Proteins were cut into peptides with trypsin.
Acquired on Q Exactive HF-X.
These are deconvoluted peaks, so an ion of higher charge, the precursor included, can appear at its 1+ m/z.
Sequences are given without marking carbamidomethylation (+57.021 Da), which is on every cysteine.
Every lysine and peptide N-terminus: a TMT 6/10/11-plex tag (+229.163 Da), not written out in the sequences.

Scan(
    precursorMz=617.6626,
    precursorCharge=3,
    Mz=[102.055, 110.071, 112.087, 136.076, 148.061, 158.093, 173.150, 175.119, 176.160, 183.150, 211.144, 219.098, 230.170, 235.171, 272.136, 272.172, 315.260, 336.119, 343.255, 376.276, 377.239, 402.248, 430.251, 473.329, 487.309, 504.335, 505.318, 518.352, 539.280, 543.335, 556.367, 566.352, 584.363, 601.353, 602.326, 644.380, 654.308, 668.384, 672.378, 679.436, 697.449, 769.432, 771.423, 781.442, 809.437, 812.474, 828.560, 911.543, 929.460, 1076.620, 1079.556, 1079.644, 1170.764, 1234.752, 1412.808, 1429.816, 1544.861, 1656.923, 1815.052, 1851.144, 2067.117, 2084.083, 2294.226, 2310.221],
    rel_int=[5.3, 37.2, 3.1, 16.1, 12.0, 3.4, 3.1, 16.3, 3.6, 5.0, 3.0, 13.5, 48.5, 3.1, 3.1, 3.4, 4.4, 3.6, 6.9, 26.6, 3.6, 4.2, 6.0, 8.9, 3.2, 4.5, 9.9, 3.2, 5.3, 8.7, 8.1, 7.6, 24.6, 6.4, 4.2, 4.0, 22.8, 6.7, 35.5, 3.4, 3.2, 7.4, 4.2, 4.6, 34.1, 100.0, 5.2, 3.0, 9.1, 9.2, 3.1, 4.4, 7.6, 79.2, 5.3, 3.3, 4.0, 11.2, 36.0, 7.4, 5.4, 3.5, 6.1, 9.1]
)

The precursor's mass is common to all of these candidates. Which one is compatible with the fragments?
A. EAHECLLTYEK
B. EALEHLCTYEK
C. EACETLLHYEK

B
Matched b and y ions per candidate: 5 for A, 9 for B and 4 for C.

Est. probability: 99%
Marked peaks: whole tag (230.170); H immonium (110.071); b4 (672.378); b5 (809.437); y1 (376.276); Y immonium (136.076); y2 (505.318); y5 (929.460); b3 (543.335); y4 (769.432); y3 (668.384); b2 (430.251); E immonium (102.055); a5 (781.442); a4 (644.380); y2-H2O (487.309)